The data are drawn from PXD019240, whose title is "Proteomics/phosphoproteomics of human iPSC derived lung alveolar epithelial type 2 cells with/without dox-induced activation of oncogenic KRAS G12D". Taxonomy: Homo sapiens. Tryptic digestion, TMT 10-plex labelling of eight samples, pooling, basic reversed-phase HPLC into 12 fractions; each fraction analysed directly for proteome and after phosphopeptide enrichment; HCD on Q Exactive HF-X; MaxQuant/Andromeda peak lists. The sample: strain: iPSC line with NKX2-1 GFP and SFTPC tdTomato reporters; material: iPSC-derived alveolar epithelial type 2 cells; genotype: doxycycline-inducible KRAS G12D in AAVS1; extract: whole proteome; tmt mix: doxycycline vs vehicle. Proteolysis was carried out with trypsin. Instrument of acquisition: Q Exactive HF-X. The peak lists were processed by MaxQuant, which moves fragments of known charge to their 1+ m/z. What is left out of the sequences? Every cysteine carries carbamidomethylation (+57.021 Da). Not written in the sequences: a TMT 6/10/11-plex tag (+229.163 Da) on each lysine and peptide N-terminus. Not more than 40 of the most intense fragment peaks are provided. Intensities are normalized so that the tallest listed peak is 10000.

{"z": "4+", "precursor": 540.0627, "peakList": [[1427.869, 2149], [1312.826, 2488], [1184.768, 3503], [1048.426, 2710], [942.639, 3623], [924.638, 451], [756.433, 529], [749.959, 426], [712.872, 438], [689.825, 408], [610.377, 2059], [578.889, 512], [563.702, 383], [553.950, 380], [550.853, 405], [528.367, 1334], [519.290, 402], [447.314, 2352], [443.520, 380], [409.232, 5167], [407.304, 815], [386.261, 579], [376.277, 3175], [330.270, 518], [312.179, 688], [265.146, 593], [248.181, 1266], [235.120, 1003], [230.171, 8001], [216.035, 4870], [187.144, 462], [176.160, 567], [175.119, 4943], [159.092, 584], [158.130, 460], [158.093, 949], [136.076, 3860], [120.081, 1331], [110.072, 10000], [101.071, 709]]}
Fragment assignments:
  175.119 y1
  312.179 y2
  409.232 y3
  407.304 b3^2
  942.639 b4
  528.367 b5^2
  1184.768 b6
  1312.826 b7
  158.093 y1-NH3
  924.638 b4-H2O
  235.120 int(HP)
  101.071 immonium Q
  110.072 immonium H
  230.171 intact tag
Top candidate: LLKELEQNANHPHR (confidence 0.99)
Theoretical neutral mass: 2156.2220 Da
Precursor mass error: -0.1 ppm
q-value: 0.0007
Species: Homo sapiens
Neutral mass: 2156.222 Da
Order not shown by the fragments: L1-K3, N8-H11